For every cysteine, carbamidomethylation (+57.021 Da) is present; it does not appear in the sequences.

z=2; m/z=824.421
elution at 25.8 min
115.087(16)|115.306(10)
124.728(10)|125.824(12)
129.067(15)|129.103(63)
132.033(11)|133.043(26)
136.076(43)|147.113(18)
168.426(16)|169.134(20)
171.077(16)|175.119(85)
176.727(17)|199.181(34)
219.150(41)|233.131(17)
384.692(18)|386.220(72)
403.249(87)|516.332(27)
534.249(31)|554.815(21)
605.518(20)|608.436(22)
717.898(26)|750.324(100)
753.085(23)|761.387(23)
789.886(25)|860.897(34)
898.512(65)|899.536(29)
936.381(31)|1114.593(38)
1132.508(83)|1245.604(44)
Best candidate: FVRLPVADSEACQR (confidence 90%)
PTMs: only the fixed ones
Bond coverage: 6 of 13
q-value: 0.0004
Species: Mus musculus
Precursor neutral mass: 1646.827 Da
Stretches of unproven order: F1-R3, P5-V6, A7-D8, S9-E10, A11-Q13
Fragment matches:
imm C(cam)	133.043
y1	175.119
a2	219.150
b3-NH3	386.220
b3	403.249
b4	516.332
y4	534.249
y6	750.324
b8	898.512
y8	936.381
b10	1114.593
y10	1132.508
y11	1245.604

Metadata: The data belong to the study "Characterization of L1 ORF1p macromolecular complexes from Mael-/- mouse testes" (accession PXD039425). Sample species: Mus musculus. The sample: strain: C57BL/6; material: testis extract; genotype: Mael knockout; time: 3 months of age; treatment: anti-ORF1p immunoprecipitation; rnase treatment: none. Peptides were generated by digestion with trypsin. Tandem mass spectra were obtained on Q Exactive by means of HCD fragmentation.